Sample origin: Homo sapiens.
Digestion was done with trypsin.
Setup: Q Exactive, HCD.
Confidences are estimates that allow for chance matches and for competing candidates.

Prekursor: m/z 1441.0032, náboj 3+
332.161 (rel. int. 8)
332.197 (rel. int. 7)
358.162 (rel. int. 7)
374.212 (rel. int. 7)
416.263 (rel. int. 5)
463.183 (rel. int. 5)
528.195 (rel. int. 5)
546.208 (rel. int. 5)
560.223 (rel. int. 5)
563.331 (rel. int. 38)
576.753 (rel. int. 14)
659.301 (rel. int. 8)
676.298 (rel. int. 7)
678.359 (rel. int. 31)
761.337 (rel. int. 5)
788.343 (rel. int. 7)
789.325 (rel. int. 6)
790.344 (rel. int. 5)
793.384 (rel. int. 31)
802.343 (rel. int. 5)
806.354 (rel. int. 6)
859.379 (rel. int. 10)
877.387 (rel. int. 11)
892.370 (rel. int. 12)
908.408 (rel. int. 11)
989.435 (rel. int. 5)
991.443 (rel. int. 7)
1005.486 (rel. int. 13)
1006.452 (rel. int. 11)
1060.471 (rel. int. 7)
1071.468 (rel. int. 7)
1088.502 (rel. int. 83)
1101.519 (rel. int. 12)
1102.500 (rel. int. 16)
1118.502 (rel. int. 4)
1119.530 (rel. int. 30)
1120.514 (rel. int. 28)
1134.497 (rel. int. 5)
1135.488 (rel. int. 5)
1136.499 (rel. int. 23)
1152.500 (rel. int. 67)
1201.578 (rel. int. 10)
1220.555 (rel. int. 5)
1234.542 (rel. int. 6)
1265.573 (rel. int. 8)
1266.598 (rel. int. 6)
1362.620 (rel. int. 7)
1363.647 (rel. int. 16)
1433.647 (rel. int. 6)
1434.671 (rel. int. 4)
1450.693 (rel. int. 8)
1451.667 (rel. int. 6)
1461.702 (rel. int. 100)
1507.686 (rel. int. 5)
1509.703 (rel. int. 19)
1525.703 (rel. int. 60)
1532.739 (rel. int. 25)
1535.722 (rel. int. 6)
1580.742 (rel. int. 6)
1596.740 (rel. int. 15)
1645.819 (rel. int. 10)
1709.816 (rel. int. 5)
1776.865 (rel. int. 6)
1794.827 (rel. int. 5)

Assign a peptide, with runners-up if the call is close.
LFAEDTEAKNPFSTQDTDLDLEMLAPYIPM(+15.99)DDDFQLR
Chance of being right: 0.99
Competing matches: nothing close

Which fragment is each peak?
internal PFS = 332.161, b3 = 332.197, internal DLE = 358.162, y3 = 416.263, internal FAED = 463.183, y4 = 563.331, y9 2+ = 576.753, b6-H2O = 659.301, internal PFSTQD = 676.298, y5 = 678.359, b7-H2O = 788.343, y6 = 793.384, b7 = 806.354, b8-H2O = 859.379, b8 = 877.387, y7 = 908.408, y8-CH4SO = 991.443, b9 = 1005.486, y9-CH4SO = 1088.502, b10-H2O = 1101.519, b10-NH3 = 1102.500, b10 = 1119.530, y9-H2O = 1134.497, y9-NH3 = 1135.488, y9 = 1152.500, y10-CH4SO = 1201.578, y10 = 1265.573, b12 = 1363.647, b13-NH3 = 1433.647, b13 = 1450.693, y12-CH4SO = 1461.702, y12-H2O = 1507.686, y12 = 1525.703, y13-CH4SO = 1532.739, y13 = 1596.740, y14-CH4SO = 1645.819, y14 = 1709.816, y15-CH4SO = 1776.865, b16 = 1794.827

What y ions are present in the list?
y3, y4, y5, y6, y7, y9, y10, y12, y13 and y14.

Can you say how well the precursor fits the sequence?
A theoretical m/z of 1440.9995 puts the error at +2.6 ppm.

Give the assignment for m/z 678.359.
mz=678.359; ion=y5; description=the last 5 residues (DFQLR), charge 1+